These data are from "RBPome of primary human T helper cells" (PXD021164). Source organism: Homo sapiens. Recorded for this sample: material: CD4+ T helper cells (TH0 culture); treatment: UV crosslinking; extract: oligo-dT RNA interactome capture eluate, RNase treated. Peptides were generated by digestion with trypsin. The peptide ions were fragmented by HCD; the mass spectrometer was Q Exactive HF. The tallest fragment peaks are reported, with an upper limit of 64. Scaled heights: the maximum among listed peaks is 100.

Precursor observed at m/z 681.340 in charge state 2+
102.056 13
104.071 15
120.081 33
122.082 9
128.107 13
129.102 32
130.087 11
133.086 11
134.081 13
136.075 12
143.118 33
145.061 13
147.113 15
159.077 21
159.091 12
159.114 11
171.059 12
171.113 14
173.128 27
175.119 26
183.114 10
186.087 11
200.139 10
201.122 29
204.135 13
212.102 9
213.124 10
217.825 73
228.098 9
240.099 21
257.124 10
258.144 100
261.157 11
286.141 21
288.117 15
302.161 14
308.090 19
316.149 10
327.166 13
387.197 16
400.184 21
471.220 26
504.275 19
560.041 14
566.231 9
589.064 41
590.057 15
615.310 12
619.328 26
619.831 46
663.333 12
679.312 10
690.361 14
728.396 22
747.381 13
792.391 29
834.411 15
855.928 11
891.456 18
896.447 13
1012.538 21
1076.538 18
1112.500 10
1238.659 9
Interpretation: [Carbamidomethyl]-DINAVLIDM[Oxidation]ER, toss-up, 55%; D[Carbamidomethyl]INAVLIDM[Oxidation]ER, long shot, 20%; anything else, long shot, 25%
These differ only in where the modification sits.
Peak assignments (best match): 175.119 [y1] | 566.231 [y4] | 679.312 [y5] | 792.391 [y6] | 891.456 [y7] | 1076.538 [y9] | 286.141 [b2] | 400.184 [b3] | 471.220 [b4] | 387.197 [y3-CH4SO] | 615.310 [y5-CH4SO] | 728.396 [y6-CH4SO] | 1012.538 [y9-CH4SO] | 145.061 [a1] | 258.144 [a2] | 102.056 [imm. E]